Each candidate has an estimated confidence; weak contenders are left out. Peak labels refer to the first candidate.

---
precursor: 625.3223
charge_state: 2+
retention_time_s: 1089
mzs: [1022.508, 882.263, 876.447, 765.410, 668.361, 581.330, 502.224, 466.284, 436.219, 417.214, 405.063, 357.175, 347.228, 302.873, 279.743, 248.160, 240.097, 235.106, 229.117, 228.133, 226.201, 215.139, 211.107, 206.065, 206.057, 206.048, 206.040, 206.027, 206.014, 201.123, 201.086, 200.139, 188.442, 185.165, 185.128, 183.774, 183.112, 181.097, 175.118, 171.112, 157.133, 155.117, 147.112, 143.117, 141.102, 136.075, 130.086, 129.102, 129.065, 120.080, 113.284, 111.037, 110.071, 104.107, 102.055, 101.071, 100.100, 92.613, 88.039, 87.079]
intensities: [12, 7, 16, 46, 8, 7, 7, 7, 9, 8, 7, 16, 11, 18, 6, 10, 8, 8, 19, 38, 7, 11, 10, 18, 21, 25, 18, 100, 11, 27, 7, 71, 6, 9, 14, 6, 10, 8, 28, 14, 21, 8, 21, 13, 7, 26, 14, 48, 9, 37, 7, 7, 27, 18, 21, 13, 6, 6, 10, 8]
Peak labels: 101.071 is imm(Q); 102.055 is imm(E); 120.080 is imm(F); 129.102 is y1-18; 130.086 is y1-17; 147.112 is y1; 200.139 is a2; 211.107 is b2-17; 228.133 is b2; 347.228 is y3; 357.175 is b3; 581.330 is y5; 668.361 is y6; 765.410 is y7; 876.447 is y8-17; 1022.508 is y9
Candidates, best first:
1. NLEQPSSFTVK (prob. 99%)
Modifications: none
Theoretical neutral mass: 1248.6350 Da
Explained intensity: 38%
Backbone bonds with an ion: 7 of 10
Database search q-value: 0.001
Source protein: Cadherin-5 (Cdh5, P55284)
Residues: 128-138
Organism: Mus musculus
Neutral mass: 1248.630 Da

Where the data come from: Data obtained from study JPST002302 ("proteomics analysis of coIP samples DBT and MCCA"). Organism(s): Mus musculus. Sample conditions: genotype: wild type; treatment: anti-DBT antibody pull-down. The protease here was trypsin. Note that the data were acquired on Q Exactive with HCD fragmentation.